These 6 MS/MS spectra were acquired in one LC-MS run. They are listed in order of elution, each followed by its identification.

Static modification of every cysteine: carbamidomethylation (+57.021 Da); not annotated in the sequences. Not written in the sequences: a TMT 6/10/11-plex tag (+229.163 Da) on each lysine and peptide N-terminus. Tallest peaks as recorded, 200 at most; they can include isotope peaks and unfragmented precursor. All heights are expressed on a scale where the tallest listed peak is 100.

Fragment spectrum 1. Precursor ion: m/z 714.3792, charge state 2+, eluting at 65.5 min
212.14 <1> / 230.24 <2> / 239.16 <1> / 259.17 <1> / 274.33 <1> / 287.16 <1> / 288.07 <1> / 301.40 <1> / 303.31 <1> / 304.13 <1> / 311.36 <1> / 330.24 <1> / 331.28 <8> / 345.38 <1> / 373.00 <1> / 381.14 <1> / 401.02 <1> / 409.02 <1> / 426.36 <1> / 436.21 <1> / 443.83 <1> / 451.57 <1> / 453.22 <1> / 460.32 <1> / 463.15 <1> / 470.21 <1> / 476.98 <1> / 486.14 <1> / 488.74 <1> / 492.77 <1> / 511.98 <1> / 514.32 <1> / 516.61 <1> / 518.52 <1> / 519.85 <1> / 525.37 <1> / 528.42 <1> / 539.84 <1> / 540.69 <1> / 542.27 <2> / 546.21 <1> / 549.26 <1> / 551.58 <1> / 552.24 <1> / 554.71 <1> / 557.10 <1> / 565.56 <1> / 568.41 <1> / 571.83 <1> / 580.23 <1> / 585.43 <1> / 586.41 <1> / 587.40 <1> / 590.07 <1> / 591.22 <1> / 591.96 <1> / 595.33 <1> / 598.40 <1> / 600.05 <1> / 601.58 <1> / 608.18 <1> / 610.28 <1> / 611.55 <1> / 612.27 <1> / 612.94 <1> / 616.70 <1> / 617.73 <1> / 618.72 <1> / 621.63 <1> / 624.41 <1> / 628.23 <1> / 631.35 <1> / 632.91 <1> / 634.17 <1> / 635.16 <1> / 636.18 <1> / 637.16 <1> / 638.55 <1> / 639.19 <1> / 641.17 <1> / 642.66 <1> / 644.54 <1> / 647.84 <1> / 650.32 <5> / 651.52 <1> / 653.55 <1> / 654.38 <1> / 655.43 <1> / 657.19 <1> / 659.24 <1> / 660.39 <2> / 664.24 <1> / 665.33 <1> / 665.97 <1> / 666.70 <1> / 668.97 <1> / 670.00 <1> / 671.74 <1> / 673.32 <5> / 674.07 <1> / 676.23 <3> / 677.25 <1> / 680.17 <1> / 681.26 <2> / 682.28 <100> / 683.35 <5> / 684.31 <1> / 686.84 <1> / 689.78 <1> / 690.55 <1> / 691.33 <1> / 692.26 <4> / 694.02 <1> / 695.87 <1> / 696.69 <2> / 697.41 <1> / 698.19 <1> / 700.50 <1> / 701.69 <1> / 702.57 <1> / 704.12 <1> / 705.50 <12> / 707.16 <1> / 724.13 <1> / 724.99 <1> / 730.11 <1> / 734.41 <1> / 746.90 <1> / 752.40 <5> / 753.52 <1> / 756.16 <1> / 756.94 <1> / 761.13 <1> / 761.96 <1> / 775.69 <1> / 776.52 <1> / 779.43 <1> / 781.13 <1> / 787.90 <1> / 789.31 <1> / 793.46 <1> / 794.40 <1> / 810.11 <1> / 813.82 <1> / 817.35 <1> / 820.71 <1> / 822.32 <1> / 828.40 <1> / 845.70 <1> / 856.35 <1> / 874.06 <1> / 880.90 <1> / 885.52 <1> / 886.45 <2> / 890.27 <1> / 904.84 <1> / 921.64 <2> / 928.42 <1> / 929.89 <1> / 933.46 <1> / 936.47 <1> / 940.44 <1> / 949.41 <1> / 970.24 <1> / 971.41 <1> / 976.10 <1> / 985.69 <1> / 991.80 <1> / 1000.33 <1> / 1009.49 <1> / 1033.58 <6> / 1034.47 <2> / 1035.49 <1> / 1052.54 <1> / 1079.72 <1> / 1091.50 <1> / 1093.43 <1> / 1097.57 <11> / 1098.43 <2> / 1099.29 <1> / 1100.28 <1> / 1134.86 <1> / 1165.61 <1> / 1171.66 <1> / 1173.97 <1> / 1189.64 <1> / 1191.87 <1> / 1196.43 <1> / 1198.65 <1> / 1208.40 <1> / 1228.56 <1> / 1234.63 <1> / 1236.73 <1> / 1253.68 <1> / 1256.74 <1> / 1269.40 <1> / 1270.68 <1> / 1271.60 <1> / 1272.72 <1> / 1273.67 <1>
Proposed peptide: TPNPIPQM(ox)ER (fairly confident)
Mods: oxidation on M8
Elemental formula: C58[13C]4H103N16[15N]O19S
Protein match: Pyruvate, phosphate dikinase (PPDK, A0SNX6)
Fragment matches: 676.23 = y5 | 886.45 = y7 | 1097.57 = y9 | 331.28 = b1 | 752.40 = b5 | 705.50 = parent-18^2+ | 677.25 = y5 isotope | 753.52 = b5 isotope | 1098.43 = y9 isotope

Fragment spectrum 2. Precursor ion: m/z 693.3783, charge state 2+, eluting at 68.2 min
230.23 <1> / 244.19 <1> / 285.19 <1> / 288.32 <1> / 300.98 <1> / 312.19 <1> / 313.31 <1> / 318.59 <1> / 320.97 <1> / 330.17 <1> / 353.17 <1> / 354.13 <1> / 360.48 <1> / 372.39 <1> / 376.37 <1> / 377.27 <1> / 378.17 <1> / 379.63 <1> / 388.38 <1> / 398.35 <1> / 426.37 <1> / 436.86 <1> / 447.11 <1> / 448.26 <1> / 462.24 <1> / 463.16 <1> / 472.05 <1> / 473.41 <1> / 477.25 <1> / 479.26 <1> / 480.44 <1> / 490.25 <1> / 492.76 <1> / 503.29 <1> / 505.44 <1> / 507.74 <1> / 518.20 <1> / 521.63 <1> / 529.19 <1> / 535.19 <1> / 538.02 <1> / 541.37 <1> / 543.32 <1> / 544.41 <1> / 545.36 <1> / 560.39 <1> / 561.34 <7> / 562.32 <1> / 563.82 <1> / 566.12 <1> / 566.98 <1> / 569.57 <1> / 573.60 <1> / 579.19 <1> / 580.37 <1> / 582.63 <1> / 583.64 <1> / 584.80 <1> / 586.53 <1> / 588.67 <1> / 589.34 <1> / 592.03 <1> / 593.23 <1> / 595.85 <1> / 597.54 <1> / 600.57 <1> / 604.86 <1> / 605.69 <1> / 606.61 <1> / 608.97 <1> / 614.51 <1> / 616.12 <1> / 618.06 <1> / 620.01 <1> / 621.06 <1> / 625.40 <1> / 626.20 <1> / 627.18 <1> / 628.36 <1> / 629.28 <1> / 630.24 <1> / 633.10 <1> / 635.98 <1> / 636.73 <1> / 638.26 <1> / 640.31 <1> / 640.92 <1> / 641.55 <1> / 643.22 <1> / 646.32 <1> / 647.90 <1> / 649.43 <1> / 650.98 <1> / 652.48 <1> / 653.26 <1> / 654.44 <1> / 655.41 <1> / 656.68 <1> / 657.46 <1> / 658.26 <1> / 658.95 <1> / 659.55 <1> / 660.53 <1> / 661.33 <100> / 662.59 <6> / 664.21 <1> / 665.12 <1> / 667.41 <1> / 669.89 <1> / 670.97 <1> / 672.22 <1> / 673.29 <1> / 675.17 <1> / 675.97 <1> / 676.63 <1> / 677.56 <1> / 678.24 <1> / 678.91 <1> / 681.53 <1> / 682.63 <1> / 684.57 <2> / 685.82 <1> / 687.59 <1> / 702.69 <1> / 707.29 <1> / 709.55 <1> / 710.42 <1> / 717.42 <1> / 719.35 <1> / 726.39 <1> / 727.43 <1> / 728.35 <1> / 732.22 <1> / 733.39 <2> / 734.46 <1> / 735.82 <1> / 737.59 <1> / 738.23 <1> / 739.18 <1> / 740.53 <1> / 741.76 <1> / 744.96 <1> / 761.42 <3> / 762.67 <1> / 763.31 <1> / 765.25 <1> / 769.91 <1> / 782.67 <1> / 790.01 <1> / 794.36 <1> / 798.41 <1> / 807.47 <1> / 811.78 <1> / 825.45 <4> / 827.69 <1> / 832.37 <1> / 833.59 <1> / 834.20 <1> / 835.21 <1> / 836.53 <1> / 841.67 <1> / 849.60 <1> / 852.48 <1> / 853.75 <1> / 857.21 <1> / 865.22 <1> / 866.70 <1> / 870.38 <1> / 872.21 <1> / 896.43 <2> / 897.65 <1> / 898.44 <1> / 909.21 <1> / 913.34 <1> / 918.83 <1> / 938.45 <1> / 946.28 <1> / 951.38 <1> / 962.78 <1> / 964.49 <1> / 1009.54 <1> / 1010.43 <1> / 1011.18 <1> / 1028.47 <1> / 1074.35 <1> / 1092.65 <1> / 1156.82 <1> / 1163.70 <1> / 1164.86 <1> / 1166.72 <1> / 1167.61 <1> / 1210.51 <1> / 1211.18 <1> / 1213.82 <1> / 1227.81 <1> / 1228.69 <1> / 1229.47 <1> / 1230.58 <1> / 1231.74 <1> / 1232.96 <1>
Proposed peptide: M(ox)LYGDANK (fairly confident)
Mods: oxidation on M1
Elemental formula: C55[13C]8H102N12[15N]2O18S
Protein match: NAD(P) transhydrogenase, mitochondrial (PAPYR_8461, B0F474)
Fragment matches: 561.34 = y3 | 825.45 = b5 | 684.57 = parent-18^2+ | 562.32 = y3 isotope

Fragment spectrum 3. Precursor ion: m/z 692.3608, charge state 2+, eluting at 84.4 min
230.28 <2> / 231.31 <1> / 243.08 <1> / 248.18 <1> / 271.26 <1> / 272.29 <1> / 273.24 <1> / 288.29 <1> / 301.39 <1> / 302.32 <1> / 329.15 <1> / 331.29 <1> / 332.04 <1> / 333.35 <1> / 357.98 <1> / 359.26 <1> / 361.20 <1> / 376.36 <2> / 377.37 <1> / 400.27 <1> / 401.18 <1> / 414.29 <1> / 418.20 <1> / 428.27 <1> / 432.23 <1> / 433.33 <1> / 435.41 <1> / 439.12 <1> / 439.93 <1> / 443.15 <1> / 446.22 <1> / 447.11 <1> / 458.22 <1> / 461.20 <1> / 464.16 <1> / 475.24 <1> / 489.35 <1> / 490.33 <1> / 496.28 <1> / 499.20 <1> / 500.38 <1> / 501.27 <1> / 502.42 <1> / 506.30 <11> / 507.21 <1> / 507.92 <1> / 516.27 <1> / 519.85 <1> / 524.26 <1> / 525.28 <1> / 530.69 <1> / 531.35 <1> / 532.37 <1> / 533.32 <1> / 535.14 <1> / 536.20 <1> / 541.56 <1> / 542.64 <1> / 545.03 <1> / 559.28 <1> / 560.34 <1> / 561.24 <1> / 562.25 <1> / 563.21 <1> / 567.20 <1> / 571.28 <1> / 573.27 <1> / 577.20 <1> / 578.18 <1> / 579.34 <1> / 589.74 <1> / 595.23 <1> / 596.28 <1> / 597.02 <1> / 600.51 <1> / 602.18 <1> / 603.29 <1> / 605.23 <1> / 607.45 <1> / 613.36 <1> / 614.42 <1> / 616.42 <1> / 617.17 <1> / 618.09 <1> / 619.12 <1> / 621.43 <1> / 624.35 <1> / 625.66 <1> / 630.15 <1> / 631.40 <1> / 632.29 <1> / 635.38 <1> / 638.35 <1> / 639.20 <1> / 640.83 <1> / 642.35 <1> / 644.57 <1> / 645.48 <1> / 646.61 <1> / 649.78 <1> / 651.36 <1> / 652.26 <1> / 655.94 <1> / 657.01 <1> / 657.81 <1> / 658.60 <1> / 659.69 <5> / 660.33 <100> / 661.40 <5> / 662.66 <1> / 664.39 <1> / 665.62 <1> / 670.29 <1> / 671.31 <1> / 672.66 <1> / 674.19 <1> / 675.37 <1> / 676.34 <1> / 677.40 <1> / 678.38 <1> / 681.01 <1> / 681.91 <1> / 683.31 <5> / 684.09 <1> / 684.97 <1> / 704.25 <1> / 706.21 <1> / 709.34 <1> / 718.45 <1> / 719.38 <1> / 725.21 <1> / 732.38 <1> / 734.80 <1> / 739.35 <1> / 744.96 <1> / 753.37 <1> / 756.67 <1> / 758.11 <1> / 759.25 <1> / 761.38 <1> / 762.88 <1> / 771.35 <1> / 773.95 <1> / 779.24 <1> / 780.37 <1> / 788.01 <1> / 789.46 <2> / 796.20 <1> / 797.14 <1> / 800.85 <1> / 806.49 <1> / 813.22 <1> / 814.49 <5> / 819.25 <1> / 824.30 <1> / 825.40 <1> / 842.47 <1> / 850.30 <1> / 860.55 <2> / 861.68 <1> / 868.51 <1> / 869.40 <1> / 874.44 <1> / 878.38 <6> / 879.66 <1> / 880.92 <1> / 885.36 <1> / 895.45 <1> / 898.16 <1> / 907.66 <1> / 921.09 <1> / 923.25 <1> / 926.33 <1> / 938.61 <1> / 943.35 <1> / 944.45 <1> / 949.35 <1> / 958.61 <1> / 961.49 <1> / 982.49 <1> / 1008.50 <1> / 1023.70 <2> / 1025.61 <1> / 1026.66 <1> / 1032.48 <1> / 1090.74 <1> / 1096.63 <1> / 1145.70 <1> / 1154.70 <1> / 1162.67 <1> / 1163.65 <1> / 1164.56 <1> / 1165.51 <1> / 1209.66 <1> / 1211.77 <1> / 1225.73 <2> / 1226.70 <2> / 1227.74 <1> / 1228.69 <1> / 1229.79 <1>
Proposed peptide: ESIM(ox)GDAFIR (fairly confident)
Mods: oxidation on M4
Elemental formula: C57[13C]4H99N14[15N]O19S
Protein match: COP9 signalosome complex subunit 2 (PAPYR_6561, A0ABQ8UHK6)
Fragment matches: 506.30 = y4 | 878.38 = b6 | 660.33 = y6-18 | 683.31 = parent-18^2+ | 507.21 = y4 isotope

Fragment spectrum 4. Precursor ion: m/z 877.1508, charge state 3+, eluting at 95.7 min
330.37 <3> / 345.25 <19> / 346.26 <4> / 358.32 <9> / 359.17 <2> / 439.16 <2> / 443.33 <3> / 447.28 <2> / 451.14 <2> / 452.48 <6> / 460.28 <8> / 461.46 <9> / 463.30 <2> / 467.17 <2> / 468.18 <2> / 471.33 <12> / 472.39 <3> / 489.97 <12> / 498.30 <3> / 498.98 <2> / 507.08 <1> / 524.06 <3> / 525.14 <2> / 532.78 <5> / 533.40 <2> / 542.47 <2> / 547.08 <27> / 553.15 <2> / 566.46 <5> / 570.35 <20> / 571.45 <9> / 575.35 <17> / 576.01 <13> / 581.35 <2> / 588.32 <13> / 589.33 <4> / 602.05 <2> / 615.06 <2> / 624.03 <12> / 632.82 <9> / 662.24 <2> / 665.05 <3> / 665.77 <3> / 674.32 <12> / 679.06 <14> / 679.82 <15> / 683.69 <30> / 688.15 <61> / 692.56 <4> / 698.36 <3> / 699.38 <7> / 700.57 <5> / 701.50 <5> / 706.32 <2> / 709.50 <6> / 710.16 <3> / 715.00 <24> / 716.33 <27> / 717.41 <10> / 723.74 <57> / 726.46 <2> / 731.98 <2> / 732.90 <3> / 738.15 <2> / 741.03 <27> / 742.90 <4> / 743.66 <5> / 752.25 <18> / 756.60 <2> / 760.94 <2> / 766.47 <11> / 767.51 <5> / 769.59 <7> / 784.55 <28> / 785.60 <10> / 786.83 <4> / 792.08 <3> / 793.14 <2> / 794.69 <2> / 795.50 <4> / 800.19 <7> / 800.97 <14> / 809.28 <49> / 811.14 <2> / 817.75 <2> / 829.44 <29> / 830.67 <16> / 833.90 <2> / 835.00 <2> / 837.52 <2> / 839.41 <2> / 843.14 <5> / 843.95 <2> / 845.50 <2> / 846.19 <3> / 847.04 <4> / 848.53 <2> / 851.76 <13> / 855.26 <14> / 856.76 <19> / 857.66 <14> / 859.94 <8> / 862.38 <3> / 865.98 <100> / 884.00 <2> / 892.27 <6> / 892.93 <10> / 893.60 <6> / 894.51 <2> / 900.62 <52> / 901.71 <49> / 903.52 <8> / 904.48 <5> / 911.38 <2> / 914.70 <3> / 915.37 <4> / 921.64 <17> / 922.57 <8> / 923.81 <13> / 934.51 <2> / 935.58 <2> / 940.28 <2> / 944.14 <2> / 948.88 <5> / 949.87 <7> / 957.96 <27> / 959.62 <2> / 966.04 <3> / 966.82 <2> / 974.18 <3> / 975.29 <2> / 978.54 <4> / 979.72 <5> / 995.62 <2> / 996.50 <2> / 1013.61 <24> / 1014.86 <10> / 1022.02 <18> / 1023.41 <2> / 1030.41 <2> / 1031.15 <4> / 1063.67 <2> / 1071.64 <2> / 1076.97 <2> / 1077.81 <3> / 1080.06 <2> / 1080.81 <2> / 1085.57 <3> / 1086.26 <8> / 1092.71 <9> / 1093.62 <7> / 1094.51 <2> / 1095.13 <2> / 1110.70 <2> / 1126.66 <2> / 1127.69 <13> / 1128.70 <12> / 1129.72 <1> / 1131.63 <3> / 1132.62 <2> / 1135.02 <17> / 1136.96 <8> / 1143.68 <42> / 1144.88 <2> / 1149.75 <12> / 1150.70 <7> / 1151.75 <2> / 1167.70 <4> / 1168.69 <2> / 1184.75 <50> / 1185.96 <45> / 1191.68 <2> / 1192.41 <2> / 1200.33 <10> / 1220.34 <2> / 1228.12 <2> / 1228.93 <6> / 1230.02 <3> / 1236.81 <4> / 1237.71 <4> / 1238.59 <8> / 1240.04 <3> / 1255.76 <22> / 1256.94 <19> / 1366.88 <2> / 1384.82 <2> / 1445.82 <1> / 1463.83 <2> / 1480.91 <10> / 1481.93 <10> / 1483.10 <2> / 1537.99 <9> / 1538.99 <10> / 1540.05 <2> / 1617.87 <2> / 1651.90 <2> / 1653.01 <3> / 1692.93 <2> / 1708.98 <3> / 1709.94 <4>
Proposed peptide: QIVLTHGNGPQAGNLALQQDLGR (confident)
Mods: only the fixed ones
Elemental formula: C110[13C]4H190N35[15N]O35
Protein match: Carbamate kinase (PAPYR_6208, A0ABQ8UFR7)
Fragment matches: 345.25 = y3 | 460.28 = y4 | 588.32 = y5 | 716.33 = y6 | 829.44 = y7 | 900.62 = y8 | 1013.61 = y9 | 1127.69 = y10 | 1184.75 = y11 | 1255.76 = y12 | 692.56 = y13^2+ | 1480.91 = y14 | 741.03 = y14^2+ | 1537.99 = y15 | 769.59 = y15^2+ | 1651.90 = y16 | 1708.98 = y17 | 855.26 = y17^2+ | 923.81 = y18^2+ | 974.18 = y19^2+ | 1080.06 = y21^2+ | 358.32 = b1 | 471.33 = b2 | 784.55 = b5 | 921.64 = b6 | 461.46 = b6^2+ | 978.54 = b7 | 489.97 = b7^2+ | 1092.71 = b8 | 547.08 = b8^2+ | 1149.75 = b9 | 575.35 = b9^2+ | 624.03 = b10^2+ | 688.15 = b11^2+ | 723.74 = b12^2+ | 809.28 = b14^2+ | 957.96 = b17^2+ | 698.36 = y6-18 | 995.62 = y9-18 | 766.47 = b5-18 | 1131.63 = b9-18 | 679.06 = b11-18^2+ | 856.76 = b15-18^2+ | 570.35 = b3 or y5-18 | 683.69 = b4 or y13-18^2+ | 752.25 = b13^2+ or y22-18^3+ | 359.17 = b1 isotope | 472.39 = b2 isotope | 589.33 = y5 isotope | 717.41 = y6 isotope | 785.60 = b5 isotope | 922.57 = b6 isotope | 1093.62 = b8 isotope | 1128.70 = y10 isotope | 1150.70 = b9 isotope | 1256.94 = y12 isotope | 1481.93 = y14 isotope | 1538.99 = y15 isotope | 1709.94 = y17 isotope

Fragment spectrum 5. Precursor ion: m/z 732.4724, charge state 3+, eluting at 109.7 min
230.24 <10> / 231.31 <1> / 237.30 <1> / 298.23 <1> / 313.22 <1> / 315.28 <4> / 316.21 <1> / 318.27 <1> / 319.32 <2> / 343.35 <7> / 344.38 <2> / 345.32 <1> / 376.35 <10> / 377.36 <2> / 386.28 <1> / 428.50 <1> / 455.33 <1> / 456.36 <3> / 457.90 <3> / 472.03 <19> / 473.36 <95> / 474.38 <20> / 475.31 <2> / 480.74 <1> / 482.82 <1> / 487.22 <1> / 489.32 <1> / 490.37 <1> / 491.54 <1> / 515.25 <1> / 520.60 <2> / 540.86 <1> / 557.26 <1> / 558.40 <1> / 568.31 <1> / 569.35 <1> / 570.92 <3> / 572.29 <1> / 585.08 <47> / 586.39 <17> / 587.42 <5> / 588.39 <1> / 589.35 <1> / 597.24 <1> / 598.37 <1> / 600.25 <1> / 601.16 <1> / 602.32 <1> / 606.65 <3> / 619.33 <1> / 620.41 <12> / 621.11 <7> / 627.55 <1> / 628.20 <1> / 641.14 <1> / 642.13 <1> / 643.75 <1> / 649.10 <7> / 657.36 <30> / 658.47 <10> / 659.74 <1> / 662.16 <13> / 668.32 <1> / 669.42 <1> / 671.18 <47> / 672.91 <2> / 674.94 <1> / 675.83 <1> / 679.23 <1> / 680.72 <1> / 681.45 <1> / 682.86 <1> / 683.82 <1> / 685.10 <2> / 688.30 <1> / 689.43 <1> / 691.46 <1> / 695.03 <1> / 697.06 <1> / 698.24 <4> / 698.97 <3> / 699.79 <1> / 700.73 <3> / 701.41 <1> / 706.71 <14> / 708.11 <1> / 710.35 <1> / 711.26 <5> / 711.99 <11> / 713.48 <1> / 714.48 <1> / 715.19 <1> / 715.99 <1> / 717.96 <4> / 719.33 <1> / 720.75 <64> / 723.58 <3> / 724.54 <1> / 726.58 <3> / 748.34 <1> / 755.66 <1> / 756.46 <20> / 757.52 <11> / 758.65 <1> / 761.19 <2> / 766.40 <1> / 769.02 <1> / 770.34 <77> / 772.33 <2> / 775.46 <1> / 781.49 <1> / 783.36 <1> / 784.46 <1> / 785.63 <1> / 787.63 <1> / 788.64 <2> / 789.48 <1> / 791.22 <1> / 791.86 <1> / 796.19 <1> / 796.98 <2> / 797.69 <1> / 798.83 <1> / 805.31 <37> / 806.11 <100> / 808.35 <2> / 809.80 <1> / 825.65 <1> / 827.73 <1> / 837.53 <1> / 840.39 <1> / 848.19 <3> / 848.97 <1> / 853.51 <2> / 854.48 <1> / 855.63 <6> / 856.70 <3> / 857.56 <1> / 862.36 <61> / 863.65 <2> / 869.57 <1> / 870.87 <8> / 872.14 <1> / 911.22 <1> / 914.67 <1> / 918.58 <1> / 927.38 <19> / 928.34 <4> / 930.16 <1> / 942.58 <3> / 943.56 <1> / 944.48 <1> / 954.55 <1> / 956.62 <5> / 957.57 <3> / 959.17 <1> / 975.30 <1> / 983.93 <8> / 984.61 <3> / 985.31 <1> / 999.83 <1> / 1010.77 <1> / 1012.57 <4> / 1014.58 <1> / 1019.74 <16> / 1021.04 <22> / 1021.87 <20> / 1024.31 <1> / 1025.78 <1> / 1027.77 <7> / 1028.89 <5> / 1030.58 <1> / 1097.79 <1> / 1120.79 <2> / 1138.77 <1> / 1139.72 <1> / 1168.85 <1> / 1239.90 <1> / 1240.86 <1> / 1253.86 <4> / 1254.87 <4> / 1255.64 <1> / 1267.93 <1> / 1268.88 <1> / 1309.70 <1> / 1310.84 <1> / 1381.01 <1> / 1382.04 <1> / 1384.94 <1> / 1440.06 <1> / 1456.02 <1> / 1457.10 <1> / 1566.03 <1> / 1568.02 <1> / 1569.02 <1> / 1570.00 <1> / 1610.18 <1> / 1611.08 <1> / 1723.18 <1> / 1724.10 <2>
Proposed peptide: IIEKPEATVVALPK (confident)
Mods: only the fixed ones
Elemental formula: C94[13C]12H182N19[15N]3O26
Protein match: 60S ribosomal protein L13 (PAPYR_9281, A0ABQ8UEC2)
Fragment matches: 376.35 = y1 | 473.36 = y2 | 586.39 = y3 | 657.36 = y4 | 756.46 = y5 | 855.63 = y6 | 956.62 = y7 | 1027.77 = y8 | 1253.86 = y10 | 806.11 = y11^2+ | 870.87 = y12^2+ | 927.38 = y13^2+ | 343.35 = b1 | 942.58 = b4 | 472.03 = b4^2+ | 520.60 = b5^2+ | 585.08 = b6^2+ | 620.41 = b7^2+ | 671.18 = b8^2+ | 720.75 = b9^2+ | 770.34 = b10^2+ | 805.31 = b11^2+ | 862.36 = b12^2+ | 662.16 = b8-18^2+ | 315.28 = a1 | 726.58 = parent-18^3+ | 377.36 = y1 isotope | 474.38 = y2 isotope | 587.42 = y3 isotope | 658.47 = y4 isotope | 757.52 = y5 isotope | 856.70 = y6 isotope | 943.56 = b4 isotope | 957.57 = y7 isotope | 1028.89 = y8 isotope | 1254.87 = y10 isotope

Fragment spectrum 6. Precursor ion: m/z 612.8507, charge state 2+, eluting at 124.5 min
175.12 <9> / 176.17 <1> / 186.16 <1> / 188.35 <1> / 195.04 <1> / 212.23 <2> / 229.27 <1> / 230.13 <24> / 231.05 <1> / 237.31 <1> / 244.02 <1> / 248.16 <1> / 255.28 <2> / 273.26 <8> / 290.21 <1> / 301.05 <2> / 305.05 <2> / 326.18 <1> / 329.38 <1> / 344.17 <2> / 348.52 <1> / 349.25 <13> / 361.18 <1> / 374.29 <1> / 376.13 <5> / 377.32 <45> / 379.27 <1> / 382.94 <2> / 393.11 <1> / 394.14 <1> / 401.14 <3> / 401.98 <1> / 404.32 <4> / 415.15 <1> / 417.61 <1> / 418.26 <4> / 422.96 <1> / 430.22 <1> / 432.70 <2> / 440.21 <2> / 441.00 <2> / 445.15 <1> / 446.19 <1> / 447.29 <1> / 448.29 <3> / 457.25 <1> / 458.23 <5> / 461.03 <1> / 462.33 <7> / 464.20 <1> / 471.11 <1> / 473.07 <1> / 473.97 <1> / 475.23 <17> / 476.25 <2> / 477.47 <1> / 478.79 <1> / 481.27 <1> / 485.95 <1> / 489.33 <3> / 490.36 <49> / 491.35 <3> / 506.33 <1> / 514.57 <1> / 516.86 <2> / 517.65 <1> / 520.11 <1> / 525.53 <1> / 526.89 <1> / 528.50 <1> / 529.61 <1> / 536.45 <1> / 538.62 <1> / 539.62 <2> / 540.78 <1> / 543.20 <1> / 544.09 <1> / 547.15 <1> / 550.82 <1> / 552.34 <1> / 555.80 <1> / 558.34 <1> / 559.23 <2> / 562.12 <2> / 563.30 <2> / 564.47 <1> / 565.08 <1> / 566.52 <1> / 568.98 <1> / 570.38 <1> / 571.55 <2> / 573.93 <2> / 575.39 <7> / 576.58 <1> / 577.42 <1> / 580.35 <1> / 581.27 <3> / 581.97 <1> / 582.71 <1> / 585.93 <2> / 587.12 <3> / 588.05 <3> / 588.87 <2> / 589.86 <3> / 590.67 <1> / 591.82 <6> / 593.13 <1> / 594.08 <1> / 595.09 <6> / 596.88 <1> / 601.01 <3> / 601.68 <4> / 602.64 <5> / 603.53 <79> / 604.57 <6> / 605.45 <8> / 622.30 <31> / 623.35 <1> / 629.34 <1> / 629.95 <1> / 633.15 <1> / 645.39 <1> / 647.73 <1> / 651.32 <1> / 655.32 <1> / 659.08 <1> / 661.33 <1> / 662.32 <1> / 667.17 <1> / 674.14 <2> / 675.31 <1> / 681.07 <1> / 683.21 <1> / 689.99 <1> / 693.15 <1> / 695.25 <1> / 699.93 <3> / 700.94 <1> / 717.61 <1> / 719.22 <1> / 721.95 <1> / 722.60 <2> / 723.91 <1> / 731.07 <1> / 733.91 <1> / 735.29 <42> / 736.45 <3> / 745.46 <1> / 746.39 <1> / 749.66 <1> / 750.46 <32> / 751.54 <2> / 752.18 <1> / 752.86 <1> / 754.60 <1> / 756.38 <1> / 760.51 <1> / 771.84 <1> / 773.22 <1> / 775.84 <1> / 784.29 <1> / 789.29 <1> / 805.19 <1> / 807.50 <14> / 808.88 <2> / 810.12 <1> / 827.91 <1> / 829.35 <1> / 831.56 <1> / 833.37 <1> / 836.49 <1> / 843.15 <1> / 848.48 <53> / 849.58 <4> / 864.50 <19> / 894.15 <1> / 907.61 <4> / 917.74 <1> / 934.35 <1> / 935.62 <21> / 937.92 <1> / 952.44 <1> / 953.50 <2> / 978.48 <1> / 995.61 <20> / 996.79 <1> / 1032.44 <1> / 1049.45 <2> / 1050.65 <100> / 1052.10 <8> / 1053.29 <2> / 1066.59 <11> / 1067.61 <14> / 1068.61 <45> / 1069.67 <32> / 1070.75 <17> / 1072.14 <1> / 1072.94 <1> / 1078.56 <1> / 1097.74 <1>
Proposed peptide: FLIFGGADR (confident)
Mods: only the fixed ones
Elemental formula: C55[13C]4H90N13[15N]O14
Protein match: Kelch repeat protein (PAPYR_9686, A0ABQ8U7T7)
Fragment matches: 175.12 = y1 | 418.26 = y4 | 475.23 = y5 | 622.30 = y6 | 735.29 = y7 | 848.48 = y8 | 377.32 = b1 | 490.36 = b2 | 750.46 = b4 | 807.50 = b5 | 864.50 = b6 | 935.62 = b7 | 1050.65 = b8 | 401.14 = y4-17 | 458.23 = y5-17 | 349.25 = a1 | 462.33 = a2 | 575.39 = a3 | 907.61 = a7 | 401.98 = y4-17 isotope | 476.25 = y5 isotope | 491.35 = b2 isotope | 623.35 = y6 isotope | 736.45 = y7 isotope | 751.54 = b4 isotope | 849.58 = y8 isotope

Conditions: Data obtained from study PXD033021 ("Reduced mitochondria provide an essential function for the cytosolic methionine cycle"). Sample from Paratrimastix pyriformis. Conditions of this sample: material: cells; tmt channels: differential centrifugation subcellular fractions (LOPIT). The proteins had been digested by trypsin. The measurements used Orbitrap Fusion as the mass spectrometer and CID for fragmentation. Low-resolution MS/MS; allow 0.5 m/z on fragment masses.